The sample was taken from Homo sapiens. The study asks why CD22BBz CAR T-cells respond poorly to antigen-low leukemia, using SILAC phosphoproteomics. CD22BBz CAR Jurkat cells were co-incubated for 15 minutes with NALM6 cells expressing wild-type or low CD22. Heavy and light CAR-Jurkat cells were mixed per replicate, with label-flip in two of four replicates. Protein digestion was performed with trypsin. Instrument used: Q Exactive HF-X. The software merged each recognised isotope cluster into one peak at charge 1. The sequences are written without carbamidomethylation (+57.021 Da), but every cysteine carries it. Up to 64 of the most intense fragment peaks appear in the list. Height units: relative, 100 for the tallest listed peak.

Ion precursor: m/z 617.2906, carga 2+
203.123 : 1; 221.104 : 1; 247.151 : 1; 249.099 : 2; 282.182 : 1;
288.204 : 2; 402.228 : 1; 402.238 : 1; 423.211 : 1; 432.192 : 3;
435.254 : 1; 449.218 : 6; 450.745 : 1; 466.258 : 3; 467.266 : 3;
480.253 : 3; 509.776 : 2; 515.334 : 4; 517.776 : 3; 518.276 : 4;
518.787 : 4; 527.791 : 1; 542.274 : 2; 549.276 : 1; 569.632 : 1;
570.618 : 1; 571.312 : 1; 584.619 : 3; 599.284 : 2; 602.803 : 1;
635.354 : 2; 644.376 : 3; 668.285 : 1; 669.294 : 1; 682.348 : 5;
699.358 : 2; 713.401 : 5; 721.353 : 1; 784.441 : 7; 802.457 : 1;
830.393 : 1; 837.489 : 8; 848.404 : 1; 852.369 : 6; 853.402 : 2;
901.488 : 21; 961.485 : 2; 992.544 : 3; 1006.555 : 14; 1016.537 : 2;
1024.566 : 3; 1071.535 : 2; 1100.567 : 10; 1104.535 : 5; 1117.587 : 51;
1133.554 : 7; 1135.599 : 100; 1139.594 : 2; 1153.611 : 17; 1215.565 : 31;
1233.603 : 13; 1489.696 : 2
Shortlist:
- EHRS(ph)ELNLR: 90%
Modifications: phosphorylation on S4 | Precursor mass error: +0.3 ppm | Matched intensity: 10% | Protein: Glucose-6-phosphate isomerase (GPI, P06744) | Protein positions: 19-27 | Precursor neutral mass: 1232.567 Da
Identified fragments: b2-H2O at 249.099, y2 at 288.204, b3 at 423.211, y7-H3PO4^2 at 435.254, y4 at 515.334, y5 at 644.376, y6-H3PO4 at 713.401, b7-H3PO4 at 848.404, b8-H3PO4 at 961.485, y8-H3PO4 at 1006.555, y8 at 1104.535